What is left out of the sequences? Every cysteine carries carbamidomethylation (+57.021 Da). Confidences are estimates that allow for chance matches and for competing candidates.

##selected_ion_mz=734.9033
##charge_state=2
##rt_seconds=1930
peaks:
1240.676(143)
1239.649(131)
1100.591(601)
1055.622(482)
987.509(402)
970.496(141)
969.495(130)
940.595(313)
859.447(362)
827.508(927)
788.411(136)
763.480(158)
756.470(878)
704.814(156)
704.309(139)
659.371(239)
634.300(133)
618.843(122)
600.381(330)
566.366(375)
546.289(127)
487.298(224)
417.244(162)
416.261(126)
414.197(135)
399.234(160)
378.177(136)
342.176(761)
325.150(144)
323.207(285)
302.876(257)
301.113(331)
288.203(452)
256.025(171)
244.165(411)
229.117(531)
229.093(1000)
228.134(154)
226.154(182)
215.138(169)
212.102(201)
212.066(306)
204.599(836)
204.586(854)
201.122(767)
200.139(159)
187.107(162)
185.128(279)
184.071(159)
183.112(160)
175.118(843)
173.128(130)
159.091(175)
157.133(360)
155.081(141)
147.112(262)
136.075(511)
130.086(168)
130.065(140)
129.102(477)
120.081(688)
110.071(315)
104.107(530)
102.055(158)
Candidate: DLGQDLAGVIAIQR (90%)
PTMs: none | Calculated mass: 1467.8045 Da | Precursor mass error: -8.5 ppm | Explained intensity: 30% | Backbone bonds with an ion: 9 of 13 | Taxon: Mus musculus | Order taken from the database: D1-L2, G3-Q4, G8-V9, I12-Q13
Marked peaks: y8 at 827.51 | y7 at 756.47 | y1 at 175.12 | a2 at 201.12 | b2 at 229.12 | y10 at 1055.62 | int GQD at 301.11 | y5 at 600.38 | y9 at 940.60 | y4 at 487.30 | y3-NH3 at 399.23 | int AGV at 228.13 | b4 at 414.20 | y3 at 416.26

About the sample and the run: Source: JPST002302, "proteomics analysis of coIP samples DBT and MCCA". Organism(s): Mus musculus. Sample conditions: treatment: anti-MCCA antibody pull-down. The protease used was trypsin. Fragmentation by HCD; spectra measured on Q Exactive.